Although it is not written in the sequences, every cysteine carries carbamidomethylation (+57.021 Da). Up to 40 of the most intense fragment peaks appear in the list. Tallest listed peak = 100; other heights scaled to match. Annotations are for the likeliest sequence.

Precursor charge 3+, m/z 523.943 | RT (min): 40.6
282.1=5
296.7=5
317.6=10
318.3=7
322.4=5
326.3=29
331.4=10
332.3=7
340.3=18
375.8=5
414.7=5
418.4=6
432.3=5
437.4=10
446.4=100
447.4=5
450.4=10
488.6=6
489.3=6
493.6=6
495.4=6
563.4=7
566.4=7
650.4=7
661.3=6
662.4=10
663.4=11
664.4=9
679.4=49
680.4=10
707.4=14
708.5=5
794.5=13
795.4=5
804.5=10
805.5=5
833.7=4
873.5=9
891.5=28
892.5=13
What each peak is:
mz,ion
322.4,y2
450.4,y3
563.4,y4
650.4,y5
707.4,y6
794.5,y7
891.5,y8
446.4,y8 2+
566.4,b5
679.4,b6
340.3,b6 2+
873.5,y8-H2O
662.4,b6-NH3
680.4,b6 iso1
708.5,y6 iso1
795.4,y7 iso1
892.5,y8 iso1
Top hit: (fo)-SKHNALPSGSLQFR
Posterior probability: 75%
Lower-ranked matches: SK(fo)HNALPSGSLQFR - 10%
Neutral mass: 1568.807 Da

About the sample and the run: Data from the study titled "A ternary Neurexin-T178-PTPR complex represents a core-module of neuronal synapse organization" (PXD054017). Species in the dataset: Mus musculus and Rattus norvegicus. The sample: material: brain membrane fraction; treatment: affinity purification with anti-RTN4R; method: Orbitrap Elite, CID top10. Digestion enzyme: trypsin. Fragment m/z values are accurate only to about 0.5.